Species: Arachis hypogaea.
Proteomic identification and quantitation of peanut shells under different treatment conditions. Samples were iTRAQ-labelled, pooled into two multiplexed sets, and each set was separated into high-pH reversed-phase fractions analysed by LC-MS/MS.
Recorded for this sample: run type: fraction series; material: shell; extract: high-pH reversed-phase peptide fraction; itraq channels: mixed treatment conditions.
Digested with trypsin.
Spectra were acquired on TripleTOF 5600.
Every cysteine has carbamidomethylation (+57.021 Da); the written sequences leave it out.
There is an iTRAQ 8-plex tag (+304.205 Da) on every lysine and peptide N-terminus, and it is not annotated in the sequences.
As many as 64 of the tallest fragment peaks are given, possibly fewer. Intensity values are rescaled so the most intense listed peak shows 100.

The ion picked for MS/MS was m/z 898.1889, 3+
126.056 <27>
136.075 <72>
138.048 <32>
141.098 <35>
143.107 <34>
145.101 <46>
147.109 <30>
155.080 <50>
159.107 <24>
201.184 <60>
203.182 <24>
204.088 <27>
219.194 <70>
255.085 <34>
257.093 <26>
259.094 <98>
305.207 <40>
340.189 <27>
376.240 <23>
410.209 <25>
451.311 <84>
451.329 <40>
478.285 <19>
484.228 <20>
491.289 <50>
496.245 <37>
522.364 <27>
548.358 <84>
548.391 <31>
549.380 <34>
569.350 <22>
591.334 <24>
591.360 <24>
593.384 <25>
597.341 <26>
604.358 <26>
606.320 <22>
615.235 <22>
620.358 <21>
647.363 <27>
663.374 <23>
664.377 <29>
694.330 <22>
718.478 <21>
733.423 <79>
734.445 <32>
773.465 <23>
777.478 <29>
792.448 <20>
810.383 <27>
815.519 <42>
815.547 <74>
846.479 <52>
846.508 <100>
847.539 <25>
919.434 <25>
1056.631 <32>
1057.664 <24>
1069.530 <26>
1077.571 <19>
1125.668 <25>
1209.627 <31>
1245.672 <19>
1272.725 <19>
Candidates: {"WLELPLSESEYLIPGLPK": 0.90}
Chemical formula: C114[13C]14H202N26[15N]2O34
Calculated monoisotopic mass: 2691.5349 Da
Neutral mass: 2691.545 Da
Fragment matches: [(846.508, "b(4)"), (451.311, "y(1)"), (733.423, "b(3)"), (136.075, "imm. Y"), (491.289, "b(1)"), (815.519, "y(5)"), (1056.631, "b(6)"), (1125.668, "b(7)-H2O"), (718.478, "y(4)"), (1272.725, "b(8)")]